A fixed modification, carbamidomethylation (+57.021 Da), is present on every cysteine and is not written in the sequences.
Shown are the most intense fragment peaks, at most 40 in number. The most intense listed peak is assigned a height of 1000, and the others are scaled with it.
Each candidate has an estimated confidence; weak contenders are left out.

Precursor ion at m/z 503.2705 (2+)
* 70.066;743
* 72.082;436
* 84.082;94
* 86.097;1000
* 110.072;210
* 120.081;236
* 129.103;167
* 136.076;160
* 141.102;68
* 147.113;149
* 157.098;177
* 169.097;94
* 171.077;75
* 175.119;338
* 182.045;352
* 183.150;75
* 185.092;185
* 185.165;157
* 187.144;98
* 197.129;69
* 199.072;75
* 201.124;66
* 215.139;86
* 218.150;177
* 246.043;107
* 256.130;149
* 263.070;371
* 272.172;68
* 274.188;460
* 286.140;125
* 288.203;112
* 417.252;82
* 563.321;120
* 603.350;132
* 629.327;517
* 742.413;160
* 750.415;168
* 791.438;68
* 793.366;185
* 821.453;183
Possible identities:
#1 SPAFTIDVR: 0.99
PTMs: none
Monoisotopic mass: 1004.5291 Da
Precursor error: -2.6 ppm
Share of listed intensity explained: 56%
Bonds covered: 5 of 8
Source protein: Histidine kinase-, DNA gyrase B-, and HSP90-like ATPase (SRIMR7_37430, A0ABY3ZHC8)
Protein's organism: Streptomyces rimosus
Peak assignments: 86.097 = imm(L/I), 70.066 = imm(P), 274.188 = y2, 72.082 = imm(V), 175.119 = y1, 120.081 = imm(F), 185.092 = b2, 821.453 = y7, 157.098 = a2, 750.415 = y6, 256.130 = b3, 603.350 = y5, 187.144 = int(TI-CO), 169.097 = int(PA), 215.139 = int(TI), 197.129 = int(TI-H2O), 141.102 = int(PA-CO)

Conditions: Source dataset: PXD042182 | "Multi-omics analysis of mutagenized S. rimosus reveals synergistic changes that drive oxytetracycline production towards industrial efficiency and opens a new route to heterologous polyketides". Origin (species): Streptomyces rimosus subsp. rimosus. Sample conditions: material: cells. Protein cleavage by trypsin. MS used: Q Exactive HF. The software merged each recognised isotope cluster into one peak at charge 1.